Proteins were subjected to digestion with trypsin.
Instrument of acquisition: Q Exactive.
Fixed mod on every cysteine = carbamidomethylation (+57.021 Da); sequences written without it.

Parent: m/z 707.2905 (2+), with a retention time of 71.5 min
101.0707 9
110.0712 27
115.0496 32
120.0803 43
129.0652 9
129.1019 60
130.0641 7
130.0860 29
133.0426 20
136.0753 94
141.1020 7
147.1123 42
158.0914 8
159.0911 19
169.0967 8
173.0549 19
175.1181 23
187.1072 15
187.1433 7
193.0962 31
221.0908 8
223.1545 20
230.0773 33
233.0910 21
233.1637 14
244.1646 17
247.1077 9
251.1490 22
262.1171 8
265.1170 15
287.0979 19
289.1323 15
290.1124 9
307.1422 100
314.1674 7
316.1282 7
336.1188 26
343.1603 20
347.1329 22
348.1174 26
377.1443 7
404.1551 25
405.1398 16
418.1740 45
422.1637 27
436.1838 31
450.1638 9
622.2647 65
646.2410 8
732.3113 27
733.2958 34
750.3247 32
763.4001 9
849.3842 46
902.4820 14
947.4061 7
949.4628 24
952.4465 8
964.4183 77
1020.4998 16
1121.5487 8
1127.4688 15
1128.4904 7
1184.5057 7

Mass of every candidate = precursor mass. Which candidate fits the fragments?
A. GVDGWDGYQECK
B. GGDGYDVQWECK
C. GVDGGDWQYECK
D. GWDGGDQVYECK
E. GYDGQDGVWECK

Which one? B, GGDGYDVQWECK.

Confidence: 99%
Ion assignments: y2 = 307.1422; imm. Y = 136.0753; y7 = 964.4183; y4 = 622.2647; y1-H2O = 129.1019; y6 = 849.3842; y3-H2O = 418.1740; y1 = 147.1123; y5-NH3 = 733.2958; b3 = 230.0773; b2 = 115.0496; y5 = 750.3247; y3 = 436.1838; internal GY-CO = 193.0962; y1-NH3 = 130.0860; y5-H2O = 732.3113; a5 = 422.1637; internal DGY = 336.1188; internal DVQ = 343.1603; imm. C(cam) = 133.0426; b4 = 287.0979; internal GD = 173.0549; imm. W = 159.0911; y8 = 1127.4688; y2-H2O = 289.1323; imm. Q = 101.0707; y2-NH3 = 290.1124; b5 = 450.1638; internal GY = 221.0908; b7-H2O = 646.2410; internal WE = 316.1282; y9 = 1184.5057; y7-NH3 = 947.4061